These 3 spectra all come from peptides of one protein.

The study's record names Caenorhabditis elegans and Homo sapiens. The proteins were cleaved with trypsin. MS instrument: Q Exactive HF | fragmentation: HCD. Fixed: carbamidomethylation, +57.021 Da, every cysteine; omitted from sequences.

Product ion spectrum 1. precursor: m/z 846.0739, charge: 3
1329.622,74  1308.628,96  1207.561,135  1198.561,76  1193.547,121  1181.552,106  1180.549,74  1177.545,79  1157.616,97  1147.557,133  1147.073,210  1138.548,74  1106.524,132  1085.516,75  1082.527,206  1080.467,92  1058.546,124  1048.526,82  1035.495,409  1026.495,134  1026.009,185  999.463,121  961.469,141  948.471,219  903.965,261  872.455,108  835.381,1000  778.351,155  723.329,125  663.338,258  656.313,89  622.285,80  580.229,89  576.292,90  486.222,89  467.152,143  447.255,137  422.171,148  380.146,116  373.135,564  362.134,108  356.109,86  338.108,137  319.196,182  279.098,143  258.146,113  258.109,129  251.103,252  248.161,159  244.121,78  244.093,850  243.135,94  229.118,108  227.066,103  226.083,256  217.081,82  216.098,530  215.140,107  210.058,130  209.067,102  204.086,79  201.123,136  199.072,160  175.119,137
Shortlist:
* NEELEDLRQTTTASLGDSEQATK [very high, 99%]
Ions assigned:
m/z 248.16: y2
m/z 319.20: y3
m/z 447.26: y4
m/z 576.29: y5
m/z 663.34: y6
m/z 778.35: y7
m/z 835.38: y8
m/z 948.47: y9
m/z 1035.50: y10
m/z 1106.52: y11
m/z 1207.56: y12
m/z 1308.63: y13
m/z 903.97: y17++
m/z 961.47: y18++
m/z 1026.01: y19++
m/z 1082.53: y20++
m/z 1147.07: y21++
m/z 244.09: b2
m/z 373.14: b3
m/z 486.22: b4
m/z 999.46: b8
m/z 1329.62: b11
m/z 1138.55: y21-NH3++
m/z 226.08: b2-H2O
m/z 227.07: b2-NH3
m/z 356.11: b3-NH3
m/z 656.31: b11-H2O++
m/z 216.10: a2
m/z 199.07: internal-SE-H2O
m/z 201.12: internal-SL
m/z 215.14: internal-EL-CO
m/z 217.08: internal-SE
m/z 229.12: internal-DL
m/z 243.14: internal-EL
m/z 258.11: internal-EQ
m/z 258.15: internal-SLG
Likely also present: DYTMNTELTTVCDK/2 at m/z 845.87, with b2 279.10, b3 380.15, y3 422.17, y5 622.29, y6 723.33, y10 1180.55

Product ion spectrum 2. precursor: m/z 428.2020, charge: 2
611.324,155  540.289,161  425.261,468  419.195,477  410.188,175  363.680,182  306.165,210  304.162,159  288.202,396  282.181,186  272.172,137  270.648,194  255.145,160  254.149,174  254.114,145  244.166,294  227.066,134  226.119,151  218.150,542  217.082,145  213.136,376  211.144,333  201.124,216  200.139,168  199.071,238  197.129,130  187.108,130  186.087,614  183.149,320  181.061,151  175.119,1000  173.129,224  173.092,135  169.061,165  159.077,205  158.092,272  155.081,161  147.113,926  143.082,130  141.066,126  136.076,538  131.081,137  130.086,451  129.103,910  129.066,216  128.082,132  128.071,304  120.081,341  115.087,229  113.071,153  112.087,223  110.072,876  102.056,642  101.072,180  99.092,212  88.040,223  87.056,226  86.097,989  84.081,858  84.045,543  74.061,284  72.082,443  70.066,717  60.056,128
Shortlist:
* EDADHLR [very high, 99%]
Ions assigned:
m/z 175.12: y1
m/z 288.20: y2
m/z 425.26: y3
m/z 540.29: y4
m/z 270.65: y4++
m/z 611.32: y5
m/z 306.17: y5++
m/z 363.68: y6++
m/z 158.09: y1-NH3
m/z 227.07: b2-H2O
m/z 102.06: a1
m/z 217.08: a2
m/z 419.20: p-H2O++
m/z 84.05: imm E-H2O
m/z 86.10: imm L/I
m/z 88.04: imm D
m/z 110.07: imm H
m/z 112.09: imm R-NH3

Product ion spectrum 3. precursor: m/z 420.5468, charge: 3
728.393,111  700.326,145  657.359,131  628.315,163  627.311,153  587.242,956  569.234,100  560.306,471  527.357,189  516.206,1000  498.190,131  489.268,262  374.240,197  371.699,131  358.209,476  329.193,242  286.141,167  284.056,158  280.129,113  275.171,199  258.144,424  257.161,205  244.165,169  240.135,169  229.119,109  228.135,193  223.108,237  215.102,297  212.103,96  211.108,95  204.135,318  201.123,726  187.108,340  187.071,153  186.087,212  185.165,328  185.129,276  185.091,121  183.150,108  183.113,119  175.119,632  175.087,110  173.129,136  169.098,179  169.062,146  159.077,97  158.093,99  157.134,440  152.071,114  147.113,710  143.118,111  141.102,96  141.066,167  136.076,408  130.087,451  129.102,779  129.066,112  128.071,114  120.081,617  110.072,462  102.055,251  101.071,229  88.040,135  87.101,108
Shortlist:
* ERDDALADVQK [very high, 99%]
Ions assigned:
m/z 147.11: y1
m/z 275.17: y2
m/z 374.24: y3
m/z 489.27: y4
m/z 560.31: y5
m/z 516.21: b4
m/z 587.24: b5
m/z 700.33: b6
m/z 129.10: y1-H2O
m/z 130.09: y1-NH3
m/z 257.16: y2-H2O
m/z 258.14: y2-NH3
m/z 498.19: b4-H2O
m/z 569.23: b5-H2O
m/z 102.06: a1
m/z 286.14: internal-ADV
m/z 88.04: imm D
m/z 101.07: imm Q

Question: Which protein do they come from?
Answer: Phorbol-ester/DAG-type domain-containing protein (citk-2, Q21025, Caenorhabditis elegans).

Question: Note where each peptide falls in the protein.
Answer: NEELEDLRQTTTASLGDSEQATK (305-327), ERDDALADVQK (367-377), EDADHLR (536-542).

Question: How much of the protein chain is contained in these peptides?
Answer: Coverage: 41 of 1286 residues, 3%.